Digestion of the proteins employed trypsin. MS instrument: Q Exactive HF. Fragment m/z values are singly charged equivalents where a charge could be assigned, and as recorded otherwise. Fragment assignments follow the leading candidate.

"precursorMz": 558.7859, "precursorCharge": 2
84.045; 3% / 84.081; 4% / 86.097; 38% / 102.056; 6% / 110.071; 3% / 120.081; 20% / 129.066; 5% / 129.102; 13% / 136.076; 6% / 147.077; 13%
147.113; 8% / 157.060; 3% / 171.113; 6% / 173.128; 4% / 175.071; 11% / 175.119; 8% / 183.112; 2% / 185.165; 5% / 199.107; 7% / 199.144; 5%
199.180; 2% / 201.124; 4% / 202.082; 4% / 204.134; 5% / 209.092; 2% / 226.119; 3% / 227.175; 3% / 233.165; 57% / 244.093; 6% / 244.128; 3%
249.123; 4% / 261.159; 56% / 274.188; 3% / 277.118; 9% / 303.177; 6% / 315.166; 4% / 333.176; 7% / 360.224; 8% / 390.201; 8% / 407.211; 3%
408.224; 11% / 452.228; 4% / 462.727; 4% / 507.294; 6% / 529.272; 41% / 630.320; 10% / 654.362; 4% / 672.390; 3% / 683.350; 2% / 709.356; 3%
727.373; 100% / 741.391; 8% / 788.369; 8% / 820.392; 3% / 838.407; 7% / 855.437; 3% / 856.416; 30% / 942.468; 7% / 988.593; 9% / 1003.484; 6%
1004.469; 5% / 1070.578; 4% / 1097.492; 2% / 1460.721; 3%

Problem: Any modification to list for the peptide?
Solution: No, there is none to report.

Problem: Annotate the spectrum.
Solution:
mz,ion
175.119,y1
303.177,y3
529.272,y5
630.320,y6
727.373,y7
856.416,y8
1003.484,y9
261.159,b2
390.201,b3
709.356,y7-H2O
838.407,y8-H2O
233.165,a2
129.066,internal-GA
171.113,internal-PT-CO
199.107,internal-PT
249.123,internal-FE-CO
277.118,internal-FE
84.045,immonium E-H2O
86.097,immonium L/I
102.056,immonium E
120.081,immonium F

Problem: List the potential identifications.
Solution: IFEPTPEGAR, probability 99%

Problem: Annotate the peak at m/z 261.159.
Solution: m/z 261.159 is assigned as b2, that is, the first 2 residues (IF), charge 1+.

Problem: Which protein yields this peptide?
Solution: Probable pre-mRNA-splicing factor ATP-dependent RNA helicase DEAH6 (MEE29, F4IJV4), residues 663 to 672 (other genes whose proteins hold it: 7).